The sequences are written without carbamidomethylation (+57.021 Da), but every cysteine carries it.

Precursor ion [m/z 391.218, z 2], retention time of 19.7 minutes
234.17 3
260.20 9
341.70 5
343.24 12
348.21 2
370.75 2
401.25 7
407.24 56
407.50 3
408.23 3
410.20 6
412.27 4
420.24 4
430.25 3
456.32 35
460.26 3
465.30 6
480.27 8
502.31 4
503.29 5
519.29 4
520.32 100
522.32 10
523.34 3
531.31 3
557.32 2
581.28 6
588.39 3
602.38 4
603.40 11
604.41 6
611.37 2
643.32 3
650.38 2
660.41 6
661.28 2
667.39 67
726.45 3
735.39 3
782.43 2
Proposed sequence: GGFIM[+15.9949]IK
Reliability: more likely than not, 80%
Next best: n/a
Neutral mass: 780.421 Da
Fragment matches: 407.24 is y3; 503.29 is y4-NH3; 520.32 is y4; 660.41 is y6-CH4SO; 667.39 is y5

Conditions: organism=Phytophthora nicotianae. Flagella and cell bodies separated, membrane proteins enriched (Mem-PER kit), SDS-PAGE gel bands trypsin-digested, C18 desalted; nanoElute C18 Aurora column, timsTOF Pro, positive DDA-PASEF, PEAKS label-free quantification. Sample details: material: zoospore flagella membrane fraction; time: zoospore stage; medium: V8 liquid medium, then 2% water agar for 7 days, zoospores released in water; extract: membrane-enriched (Mem-PER), SDS-PAGE gel band in-gel tryptic digest. The digestion used trypsin. The peptides were measured on timsTOF Pro.